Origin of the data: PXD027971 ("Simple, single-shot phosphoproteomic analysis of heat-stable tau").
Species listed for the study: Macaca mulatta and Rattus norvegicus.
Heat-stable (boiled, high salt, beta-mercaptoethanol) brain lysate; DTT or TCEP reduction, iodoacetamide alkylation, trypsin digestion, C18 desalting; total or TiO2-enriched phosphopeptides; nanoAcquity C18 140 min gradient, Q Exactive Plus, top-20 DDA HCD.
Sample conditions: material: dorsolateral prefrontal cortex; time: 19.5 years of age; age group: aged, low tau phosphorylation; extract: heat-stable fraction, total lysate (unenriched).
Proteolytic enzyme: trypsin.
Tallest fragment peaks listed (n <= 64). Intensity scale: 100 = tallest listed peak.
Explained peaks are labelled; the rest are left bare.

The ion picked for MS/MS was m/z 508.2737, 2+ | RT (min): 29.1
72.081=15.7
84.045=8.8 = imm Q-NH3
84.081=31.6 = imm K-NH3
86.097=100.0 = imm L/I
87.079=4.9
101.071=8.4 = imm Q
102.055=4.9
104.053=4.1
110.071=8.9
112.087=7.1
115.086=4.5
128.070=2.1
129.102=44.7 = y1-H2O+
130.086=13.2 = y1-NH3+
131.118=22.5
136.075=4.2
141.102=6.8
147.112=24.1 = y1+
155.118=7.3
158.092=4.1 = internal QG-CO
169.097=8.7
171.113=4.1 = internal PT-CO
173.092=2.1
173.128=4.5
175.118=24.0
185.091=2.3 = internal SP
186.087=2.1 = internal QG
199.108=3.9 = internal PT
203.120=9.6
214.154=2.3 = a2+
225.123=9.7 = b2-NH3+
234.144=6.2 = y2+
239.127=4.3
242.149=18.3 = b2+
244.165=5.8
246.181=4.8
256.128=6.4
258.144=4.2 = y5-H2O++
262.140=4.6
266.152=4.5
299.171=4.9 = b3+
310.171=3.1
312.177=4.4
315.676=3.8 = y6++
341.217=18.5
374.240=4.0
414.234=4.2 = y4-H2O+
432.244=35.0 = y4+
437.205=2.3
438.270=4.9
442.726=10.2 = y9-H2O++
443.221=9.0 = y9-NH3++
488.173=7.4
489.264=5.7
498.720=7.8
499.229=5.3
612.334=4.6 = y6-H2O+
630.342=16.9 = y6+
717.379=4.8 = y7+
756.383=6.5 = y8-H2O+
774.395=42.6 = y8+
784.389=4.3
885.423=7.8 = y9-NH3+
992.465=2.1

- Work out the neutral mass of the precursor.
  A neutral mass of 1014.533 Da follows from (m/z − 1.00728) × 2.

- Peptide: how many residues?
  The peptide has 10 residues.

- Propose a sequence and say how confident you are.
  IQGSPTPTSK (confident, 99%)

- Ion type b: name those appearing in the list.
  b2 and b3.

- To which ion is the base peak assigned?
  The signal at m/z 86.097 corresponds to imm L/I, namely the immonium ion of leucine or isoleucine.

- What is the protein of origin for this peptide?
  Caskin-1 (CASKIN1, F6QHA2, Macaca mulatta), residues 1239 to 1248.